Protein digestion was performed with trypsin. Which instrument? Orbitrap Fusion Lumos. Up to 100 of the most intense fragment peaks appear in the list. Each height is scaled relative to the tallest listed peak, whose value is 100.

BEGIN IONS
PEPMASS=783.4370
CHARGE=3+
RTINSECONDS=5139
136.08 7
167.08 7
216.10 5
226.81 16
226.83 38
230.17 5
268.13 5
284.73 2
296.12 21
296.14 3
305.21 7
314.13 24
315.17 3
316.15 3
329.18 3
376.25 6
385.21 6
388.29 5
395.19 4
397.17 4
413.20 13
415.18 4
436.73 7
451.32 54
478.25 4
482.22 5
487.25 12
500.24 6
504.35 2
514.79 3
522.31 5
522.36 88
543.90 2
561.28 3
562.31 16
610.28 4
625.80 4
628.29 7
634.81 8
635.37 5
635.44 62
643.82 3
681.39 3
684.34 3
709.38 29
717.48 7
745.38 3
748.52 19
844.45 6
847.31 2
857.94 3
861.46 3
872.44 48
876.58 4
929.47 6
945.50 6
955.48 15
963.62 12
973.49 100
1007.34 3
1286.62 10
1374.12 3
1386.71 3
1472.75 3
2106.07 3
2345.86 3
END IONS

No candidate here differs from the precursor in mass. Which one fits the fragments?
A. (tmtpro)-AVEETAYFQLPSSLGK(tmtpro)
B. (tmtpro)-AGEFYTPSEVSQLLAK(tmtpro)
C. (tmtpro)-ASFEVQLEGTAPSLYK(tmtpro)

B, namely (tmtpro)-AGEFYTPSEVSQLLAK(tmtpro). Matched fragment ions of the b and y series: 2 for A, 12 for B and 2 for C.

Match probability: 0.99
Peak assignments:
m/z 136.08: immonium Y
m/z 216.10: internal-SQ
m/z 296.12: internal-PSE-H2O
m/z 305.21: cleaved tag
m/z 314.13: internal-PSE
m/z 315.17: internal-VSQ
m/z 316.15: internal-SEV
m/z 329.18: internal-SQL
m/z 376.25: b1
m/z 413.20: internal-PSEV
m/z 415.18: internal-TPSE
m/z 451.32: y1
m/z 500.24: internal-PSEVS
m/z 504.35: y2-H2O
m/z 522.36: y2
m/z 562.31: b3
m/z 628.29: internal-PSEVSQ
m/z 635.44: y3
m/z 681.39: a4
m/z 709.38: b4
m/z 748.52: y4
m/z 844.45: a5
m/z 872.44: b5
m/z 876.58: y5
m/z 945.50: a6
m/z 955.48: b6-H2O
m/z 963.62: y6
m/z 973.49: b6
m/z 1286.62: b9